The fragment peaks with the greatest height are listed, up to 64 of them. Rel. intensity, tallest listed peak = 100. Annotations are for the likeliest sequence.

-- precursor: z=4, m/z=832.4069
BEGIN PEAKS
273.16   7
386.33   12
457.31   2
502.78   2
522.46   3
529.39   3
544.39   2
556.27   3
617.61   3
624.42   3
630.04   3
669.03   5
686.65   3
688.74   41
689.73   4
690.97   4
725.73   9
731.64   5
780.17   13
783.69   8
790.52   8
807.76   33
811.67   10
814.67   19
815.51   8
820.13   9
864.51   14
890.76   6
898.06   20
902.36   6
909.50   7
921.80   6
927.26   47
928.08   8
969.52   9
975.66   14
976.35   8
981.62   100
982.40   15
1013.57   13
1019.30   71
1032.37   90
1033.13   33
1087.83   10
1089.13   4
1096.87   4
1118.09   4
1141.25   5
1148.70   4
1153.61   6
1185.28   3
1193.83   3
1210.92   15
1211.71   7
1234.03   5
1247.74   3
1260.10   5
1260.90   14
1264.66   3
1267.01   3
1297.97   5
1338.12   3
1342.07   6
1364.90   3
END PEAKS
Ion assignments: 902.36 (y(8)+), 1032.37 (y(19)++), 688.74 (y(19)+++), 1210.92 (y(22)++), 807.76 (y(22)+++), 1260.10 (y(23)++), 864.51 (y(24)+++), 898.06 (y(25)+++), 927.26 (y(26)+++), 981.62 (y(27)+++), 1019.30 (y(28)+++), 273.16 (b(2)+), 386.33 (b(3)+), 1264.66 (b(11)+), 1148.70 (b(21)++), 1013.57 (y(9)-H2O+), 790.52 (b(7)-H2O+)
Peptide: (cam)-SQIYSTAVDNQPSVDVHVLQGERPMAADNK
Est. probability: 0.35
Neutral mass: 3325.598 Da

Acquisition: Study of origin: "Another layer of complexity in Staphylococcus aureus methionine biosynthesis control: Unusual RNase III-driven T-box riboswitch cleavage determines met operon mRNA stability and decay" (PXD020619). The sample was prepared from Staphylococcus aureus subsp. aureus str. Newman. Glass-bead lysis, TCEP reduction, iodoacetamide alkylation, tryptic in-solution digest, C18 ZipTip desalting; nanoLC (20 cm C18, 180 min acetonitrile gradient) on Orbitrap Elite/Velos Pro, full scan at 60,000 resolution, top-20 CID MS/MS in ion trap. Enzymatic digestion was performed using trypsin. Fragment masses are of low resolution, good to about 0.5 m/z.